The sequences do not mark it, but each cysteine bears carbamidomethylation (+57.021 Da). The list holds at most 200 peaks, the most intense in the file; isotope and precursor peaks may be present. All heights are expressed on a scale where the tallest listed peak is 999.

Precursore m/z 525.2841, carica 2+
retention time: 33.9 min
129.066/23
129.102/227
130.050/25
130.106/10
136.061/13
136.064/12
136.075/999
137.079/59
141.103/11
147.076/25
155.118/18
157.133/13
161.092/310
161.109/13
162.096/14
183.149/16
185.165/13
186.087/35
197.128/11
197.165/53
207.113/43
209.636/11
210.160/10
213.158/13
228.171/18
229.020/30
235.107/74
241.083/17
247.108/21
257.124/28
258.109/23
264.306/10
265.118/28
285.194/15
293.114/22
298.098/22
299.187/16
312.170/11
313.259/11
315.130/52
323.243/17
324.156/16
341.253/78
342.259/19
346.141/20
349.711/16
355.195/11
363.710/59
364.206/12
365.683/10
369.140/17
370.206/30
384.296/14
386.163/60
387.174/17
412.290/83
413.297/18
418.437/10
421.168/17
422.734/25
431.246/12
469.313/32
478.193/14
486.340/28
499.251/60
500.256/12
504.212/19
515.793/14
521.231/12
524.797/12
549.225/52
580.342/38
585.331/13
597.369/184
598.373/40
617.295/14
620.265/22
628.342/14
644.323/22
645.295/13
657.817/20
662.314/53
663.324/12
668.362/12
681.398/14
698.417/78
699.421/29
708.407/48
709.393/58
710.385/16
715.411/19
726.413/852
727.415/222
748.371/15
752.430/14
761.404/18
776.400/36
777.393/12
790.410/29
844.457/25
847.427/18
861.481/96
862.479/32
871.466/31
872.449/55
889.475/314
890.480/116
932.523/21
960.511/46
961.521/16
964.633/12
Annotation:
y2 161.09
y3 324.16
b2 228.17
b3 341.25
b4 412.29
b5 469.31
b6 597.37
b6^2+ 299.19
b7 726.41
b7^2+ 363.71
b8 889.48
b9 960.51
y6-H2O 620.27
b2-H2O 210.16
b3-H2O 323.24
b6-NH3 580.34
b7-H2O 708.41
b7-NH3 709.39
b7-NH3^2+ 355.20
b8-H2O 871.47
b8-NH3 872.45
a3 313.26
a4 384.30
a7 698.42
a8 861.48
a9 932.52
internal-AG 129.07
internal-VL-CO 185.17
internal-GQ 186.09
internal-YA-CO 207.11
internal-VL 213.16
internal-YA 235.11
internal-AGQ 257.12
internal-QE 258.11
internal-EY-CO 265.12
internal-EY 293.11
internal-GQE 315.13
internal-LAGQ 370.21
internal-AGQE 386.16
internal-QEY 421.17
internal-GQEY 478.19
imm(Y) 136.08
imm(Y) isotope 137.08
y2 isotope 162.10
b3 isotope 342.26
b4 isotope 413.30
b6 isotope 598.37
a7 isotope 699.42
b7 isotope 727.42
a8 isotope 862.48
b8 isotope 890.48
b9 isotope 961.52
First choice: KVLAGQEYAA
Confidence: confident, 99%
Molecular formula: C47H76N12O15; Theoretical neutral mass: 1048.5553 Da; Share of listed intensity explained: 77%; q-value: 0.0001; From protein: Calcium/calmodulin-dependent protein kinase type II subunit alpha (CAMK2A, Q9UQM7); Protein's organism: Homo sapiens; Neutral mass: 1048.554 Da; Residues whose order the peaks leave open: K1-V2

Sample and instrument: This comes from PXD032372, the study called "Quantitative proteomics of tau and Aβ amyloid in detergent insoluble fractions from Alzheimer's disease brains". Source species: Homo sapiens. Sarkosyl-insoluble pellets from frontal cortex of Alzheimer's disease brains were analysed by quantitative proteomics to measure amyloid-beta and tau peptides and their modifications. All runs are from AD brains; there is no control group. Sample details: material: frontal cortex; clinical group: Alzheimer's disease. Protein digestion was performed with Lys-N. Spectra were acquired by HCD fragmentation; the instrument was Orbitrap Eclipse.